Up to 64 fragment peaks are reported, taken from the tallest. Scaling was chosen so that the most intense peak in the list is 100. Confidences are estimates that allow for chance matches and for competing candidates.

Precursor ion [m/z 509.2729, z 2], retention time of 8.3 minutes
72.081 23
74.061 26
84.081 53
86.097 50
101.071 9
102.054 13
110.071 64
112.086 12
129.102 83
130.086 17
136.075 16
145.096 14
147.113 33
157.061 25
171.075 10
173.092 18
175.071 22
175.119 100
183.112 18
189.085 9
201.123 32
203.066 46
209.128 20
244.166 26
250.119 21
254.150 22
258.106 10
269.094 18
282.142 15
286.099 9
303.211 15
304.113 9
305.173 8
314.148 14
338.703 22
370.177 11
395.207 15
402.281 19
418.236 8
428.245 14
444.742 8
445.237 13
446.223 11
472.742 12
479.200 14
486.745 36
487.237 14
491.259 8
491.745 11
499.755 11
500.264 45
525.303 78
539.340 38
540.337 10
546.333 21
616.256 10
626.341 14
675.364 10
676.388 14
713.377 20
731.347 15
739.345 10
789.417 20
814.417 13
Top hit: C[Nethylmaleimide]IHHVKR
Match probability: 0.98
Theoretical neutral mass: 1016.5338 Da | Precursor error: -2.5 ppm | Bonds covered: 5 of 6 | Protein's organism: Rattus norvegicus | Measured neutral mass: 1016.531 Da | Residues the ladder does not order: C1-I2
Annotated peaks:
72.081  imm(V)
84.081  imm(K-NH3)
86.097  imm(L/I)
110.071  imm(H)
112.086  imm(R-NH3)
175.119  y1
303.211  y2
314.148  a2
338.703  y5^2+
402.281  y3
479.200  b3
500.264  parent-H2O^2+
539.340  y4
616.256  b4
676.388  y5

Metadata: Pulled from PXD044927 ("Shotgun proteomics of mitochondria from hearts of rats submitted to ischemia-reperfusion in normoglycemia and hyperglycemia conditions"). The sample derives from Rattus norvegicus. Study of how hyperglycemia affects heart sensitivity to ischemia-reperfusion. Isolated rat hearts were perfused ex vivo with normoglycemic or hyperglycemic Krebs-Henseleit buffer and submitted to ischemia-reperfusion, and cardiac mitochondria were analysed by label-free shotgun proteomics. Experimental condition: material: cardiac mitochondria; treatment: ex vivo ischemia-reperfusion; medium: hyperglycemic Krebs-Henseleit buffer. Proteins were subjected to digestion with trypsin. Source instrument: Q Exactive HF.